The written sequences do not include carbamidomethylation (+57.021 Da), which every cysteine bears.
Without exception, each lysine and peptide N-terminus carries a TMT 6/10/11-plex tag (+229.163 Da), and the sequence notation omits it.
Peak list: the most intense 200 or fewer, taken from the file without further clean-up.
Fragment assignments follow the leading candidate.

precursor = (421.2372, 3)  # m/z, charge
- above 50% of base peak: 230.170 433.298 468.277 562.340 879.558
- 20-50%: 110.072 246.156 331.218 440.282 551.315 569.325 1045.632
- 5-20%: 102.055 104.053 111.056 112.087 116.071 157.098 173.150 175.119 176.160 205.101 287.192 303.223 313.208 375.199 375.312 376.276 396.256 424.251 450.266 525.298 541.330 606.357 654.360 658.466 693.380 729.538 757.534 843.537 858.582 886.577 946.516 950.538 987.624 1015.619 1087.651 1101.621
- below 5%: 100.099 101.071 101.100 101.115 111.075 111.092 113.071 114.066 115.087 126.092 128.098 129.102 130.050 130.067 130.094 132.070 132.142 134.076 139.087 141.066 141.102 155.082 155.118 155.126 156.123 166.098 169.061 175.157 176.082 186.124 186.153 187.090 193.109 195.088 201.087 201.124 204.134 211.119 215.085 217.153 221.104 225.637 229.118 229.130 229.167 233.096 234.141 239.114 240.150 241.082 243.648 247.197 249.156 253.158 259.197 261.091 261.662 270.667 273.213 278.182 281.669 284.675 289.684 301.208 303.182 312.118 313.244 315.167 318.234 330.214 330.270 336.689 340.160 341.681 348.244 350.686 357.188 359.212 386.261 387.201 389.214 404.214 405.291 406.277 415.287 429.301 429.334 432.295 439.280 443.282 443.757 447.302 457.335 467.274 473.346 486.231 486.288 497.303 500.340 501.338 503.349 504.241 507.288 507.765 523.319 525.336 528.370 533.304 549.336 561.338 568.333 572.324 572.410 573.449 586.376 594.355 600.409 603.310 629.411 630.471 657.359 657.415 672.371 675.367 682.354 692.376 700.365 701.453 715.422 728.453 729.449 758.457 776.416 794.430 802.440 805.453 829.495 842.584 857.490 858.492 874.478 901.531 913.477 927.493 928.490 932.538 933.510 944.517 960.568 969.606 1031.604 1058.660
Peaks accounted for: y1+ +K at 376.28, y2+ +G at 433.30, y2++ at 217.15, y3+ +E at 562.34, y4+ +M at 693.38, y5+ +T at 794.43, b1+ +T at 331.22, b2+ +H at 468.28, b3+ +T at 569.33, b4+ +M at 700.37, b4++ at 350.69, y2-H2O+ at 415.29, y4-H2O+ at 675.37, y5-H2O+ at 776.42, y6-H2O+ at 913.48, b2-H2O+ at 450.27, b2-H2O++ at 225.64, b3-H2O+ at 551.32, b4-H2O+ at 682.35, b4-H2O++ at 341.68, a1+ at 303.22, a2+ at 440.28, a3+ at 541.33, a4+ at 672.37, int. TM-CO at 205.10, int. HT-CO at 211.12, int. TM-H2O at 215.09, int. HT-H2O at 221.10, int. TM at 233.10, int. HT at 239.11, int. ME at 261.09, imm E at 102.06, imm M at 104.05, imm H at 110.07, whole tag at 230.17, imm H 13C at 111.08
Hits:
1. THTMEGK	0.99
Modified residues: only the fixed ones
Error: -0.3 ppm
Bond coverage: 6 of 6
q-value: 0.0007
Order taken from the database: none

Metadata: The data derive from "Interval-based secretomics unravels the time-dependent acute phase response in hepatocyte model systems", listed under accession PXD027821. Sample source (organism): Homo sapiens. Sample conditions: material: secretome (cell culture supernatant). Digestion: trypsin. Tandem mass spectra were obtained on Q Exactive.